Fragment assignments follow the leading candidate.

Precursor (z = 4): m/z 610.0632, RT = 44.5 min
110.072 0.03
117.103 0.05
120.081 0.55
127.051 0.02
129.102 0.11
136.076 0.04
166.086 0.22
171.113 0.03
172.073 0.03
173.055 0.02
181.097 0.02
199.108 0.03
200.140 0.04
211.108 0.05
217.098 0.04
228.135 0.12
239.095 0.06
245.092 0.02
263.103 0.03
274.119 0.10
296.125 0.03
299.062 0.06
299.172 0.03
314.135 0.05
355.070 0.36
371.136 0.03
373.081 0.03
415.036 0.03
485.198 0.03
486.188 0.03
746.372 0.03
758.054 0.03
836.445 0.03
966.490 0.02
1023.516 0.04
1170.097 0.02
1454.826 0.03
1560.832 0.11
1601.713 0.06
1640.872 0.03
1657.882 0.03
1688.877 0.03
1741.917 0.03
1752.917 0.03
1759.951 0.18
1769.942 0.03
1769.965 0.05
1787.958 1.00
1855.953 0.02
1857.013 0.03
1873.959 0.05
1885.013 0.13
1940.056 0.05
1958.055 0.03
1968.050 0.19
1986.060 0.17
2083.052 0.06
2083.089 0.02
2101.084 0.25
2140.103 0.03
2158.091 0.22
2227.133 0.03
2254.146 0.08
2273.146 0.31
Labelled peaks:
166.086 y1 +F
228.135 b2 +VQ
299.172 b3 +A
1454.826 b12
1787.958 b15 +EGF
1885.013 b16 +P
1986.060 b17 +T
2101.084 b18 +D
2158.091 b19 +G
758.054 b20+++ +N
263.103 y2-NH3
211.108 b2-NH3
1769.942 b15-H2O
1968.050 b17-H2O
2083.089 b18-H2O
2140.103 b19-H2O
2254.146 b20-H2O
200.140 a2
1857.013 a16
1958.055 a17
171.113 int(PT-CO)
172.073 int(GN)
173.055 int(DG)
181.097 int(PT-H2O)
199.108 int(PT)
274.119 int(SW)
296.125 int(PTD-H2O)
314.135 int(PTD)
485.198 int(PTDGN)
110.072 imm(H)
120.081 imm(F)
Likeliest peptide: VQAKSWTLKKHFEGFPTDGNF
Estimated confidence: firm
Modifications: none
Chemical formula: C114H165N29O31
Calculated monoisotopic mass: 2436.2226 Da
Precursor error: +0.4 ppm
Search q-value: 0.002
Neutral mass: 2436.224 Da

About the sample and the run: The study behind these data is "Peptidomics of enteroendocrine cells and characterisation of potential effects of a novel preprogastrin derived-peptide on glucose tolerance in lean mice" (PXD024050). The sample was taken from Mus musculus. Protease: none. The peptides were measured on Q Exactive.